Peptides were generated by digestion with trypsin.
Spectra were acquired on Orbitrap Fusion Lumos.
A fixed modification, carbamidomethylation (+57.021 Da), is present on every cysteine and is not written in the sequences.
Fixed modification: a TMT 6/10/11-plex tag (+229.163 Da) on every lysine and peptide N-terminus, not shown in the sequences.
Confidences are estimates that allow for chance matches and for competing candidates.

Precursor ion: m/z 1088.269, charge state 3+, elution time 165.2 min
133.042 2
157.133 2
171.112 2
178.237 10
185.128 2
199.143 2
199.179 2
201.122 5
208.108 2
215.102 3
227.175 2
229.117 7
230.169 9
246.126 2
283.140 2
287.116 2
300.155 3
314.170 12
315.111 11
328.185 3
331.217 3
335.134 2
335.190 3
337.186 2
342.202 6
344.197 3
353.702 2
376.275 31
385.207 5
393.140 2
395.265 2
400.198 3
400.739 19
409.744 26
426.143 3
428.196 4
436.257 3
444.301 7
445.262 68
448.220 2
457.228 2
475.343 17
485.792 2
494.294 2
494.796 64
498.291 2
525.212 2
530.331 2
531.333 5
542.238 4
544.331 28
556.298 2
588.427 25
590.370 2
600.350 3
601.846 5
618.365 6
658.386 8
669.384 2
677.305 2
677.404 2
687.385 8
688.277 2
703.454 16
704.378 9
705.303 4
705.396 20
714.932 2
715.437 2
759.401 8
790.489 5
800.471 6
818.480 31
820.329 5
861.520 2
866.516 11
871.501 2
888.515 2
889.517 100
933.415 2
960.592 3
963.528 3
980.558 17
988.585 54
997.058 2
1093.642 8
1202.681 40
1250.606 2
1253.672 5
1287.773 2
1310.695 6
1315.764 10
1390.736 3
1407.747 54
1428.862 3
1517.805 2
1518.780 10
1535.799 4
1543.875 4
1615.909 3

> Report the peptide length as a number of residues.
26 amino acid residues.

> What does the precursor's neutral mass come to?
Subtract 1.00728 from the m/z and multiply the result by 3: 3261.785 Da.

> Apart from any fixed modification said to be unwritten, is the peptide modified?
Negative.

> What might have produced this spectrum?
TISSSLAVVDLIDAIQPGCINYDLVK
Est. probability: 99%

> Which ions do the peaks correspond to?
376.275  y1
475.343  y2
588.427  y3
703.454  y4
866.516  y5
980.558  y6
1093.642  y7
1253.672  y8
1310.695  y9
1407.747  y10
704.378  y10^2+
1535.799  y11
331.217  b1
444.301  b2
531.333  b3
618.365  b4
705.396  b5
818.480  b6
889.517  b7
988.585  b8
1202.681  b10
1315.764  b11
1543.875  b13
963.528  y6-17
1517.805  y11-18
1518.780  y11-17
759.401  y11-18^2+
600.350  b4-18
687.385  b5-18
800.471  b6-18
871.501  b7-18
590.370  a4
677.404  a5
790.489  a6
861.520  a7
960.592  a8
1287.773  a11
157.133  int LA-28
171.112  int AV
185.128  int LA
199.143  int VV
199.179  int LI-28
201.122  int IS
215.102  int VD
227.175  int LI
229.117  int DL
283.140  int QPG
300.155  int IDA
314.170  int VVD
315.111  int PGC
328.185  int VDL
342.202  int DLI
385.207  int AVVD
393.140  int NYD
428.196  int PGCI
457.228  int DLID
542.238  int PGCIN
705.303  int PGCINY
133.042  imm C(cam)
230.169  cleaved tag

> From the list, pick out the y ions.
y1, y2, y3, y4, y5, y6, y7, y8, y9, y10 and y11.

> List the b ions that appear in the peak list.
b1, b2, b3, b4, b5, b6, b7, b8, b10, b11 and b13.

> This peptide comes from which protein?
Plastin-3 (PLS3, A0ABI7VY50), residues 557 to 582.

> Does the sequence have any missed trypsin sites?
The peptide contains none.